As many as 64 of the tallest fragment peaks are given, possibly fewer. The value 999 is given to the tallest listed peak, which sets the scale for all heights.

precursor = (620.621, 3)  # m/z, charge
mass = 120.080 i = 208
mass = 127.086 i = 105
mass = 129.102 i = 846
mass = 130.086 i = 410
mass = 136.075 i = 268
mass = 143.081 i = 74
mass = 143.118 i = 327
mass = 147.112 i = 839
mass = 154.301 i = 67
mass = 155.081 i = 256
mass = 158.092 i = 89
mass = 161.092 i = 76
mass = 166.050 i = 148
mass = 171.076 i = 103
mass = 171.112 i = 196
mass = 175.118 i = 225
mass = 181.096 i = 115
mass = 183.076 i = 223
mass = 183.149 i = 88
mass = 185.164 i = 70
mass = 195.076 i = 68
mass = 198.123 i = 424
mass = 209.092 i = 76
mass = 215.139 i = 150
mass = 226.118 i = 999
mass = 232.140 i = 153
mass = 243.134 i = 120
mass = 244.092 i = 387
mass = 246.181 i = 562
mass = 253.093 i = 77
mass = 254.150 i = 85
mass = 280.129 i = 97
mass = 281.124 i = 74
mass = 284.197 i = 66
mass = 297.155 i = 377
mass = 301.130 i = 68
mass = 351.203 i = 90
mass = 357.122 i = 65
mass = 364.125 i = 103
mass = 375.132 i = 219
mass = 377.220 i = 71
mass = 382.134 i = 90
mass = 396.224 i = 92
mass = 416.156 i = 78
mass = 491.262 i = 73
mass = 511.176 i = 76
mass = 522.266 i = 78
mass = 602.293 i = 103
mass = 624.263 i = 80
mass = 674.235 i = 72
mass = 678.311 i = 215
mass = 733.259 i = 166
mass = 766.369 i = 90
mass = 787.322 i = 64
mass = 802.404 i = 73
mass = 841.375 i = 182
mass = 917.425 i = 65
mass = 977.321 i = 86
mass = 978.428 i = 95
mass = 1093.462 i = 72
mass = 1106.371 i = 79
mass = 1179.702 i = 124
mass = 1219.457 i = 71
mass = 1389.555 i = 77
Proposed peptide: (+26)-AQAVLEEDHYGMEDVK
P(correct): 85%
Mods: an acetaldehyde adduct on the N-terminus; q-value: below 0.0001; Protein's organism: Homo sapiens; Precursor neutral mass: 1858.841 Da
Annotation: {"y1-H2O": 129.102, "y1-NH3": 130.086, "imm(Y)": 136.075, "internal AV-CO": 143.118, "y1": 147.112, "internal AV": 171.112, "a2": 198.123, "b2-NH3": 209.092, "internal LE-CO": 215.139, "b2": 226.118, "internal LE": 243.134, "y2": 246.181, "internal DH": 253.093, "b3-NH3": 280.129, "internal AVL": 284.197, "b3": 297.155, "internal HY": 301.130, "internal EDH-H2O": 364.125, "internal EDH": 382.134, "b4": 396.224, "internal DHY": 416.156, "internal EEDH": 511.176, "y6": 678.311, "y7": 841.375, "y8": 978.428, "y9": 1093.462}

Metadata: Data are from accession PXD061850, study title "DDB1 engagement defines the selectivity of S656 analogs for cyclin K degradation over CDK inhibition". Material from Homo sapiens was analysed. The proteins underwent trypsin digestion. Instrument: Q Exactive HF; fragmentation: HCD.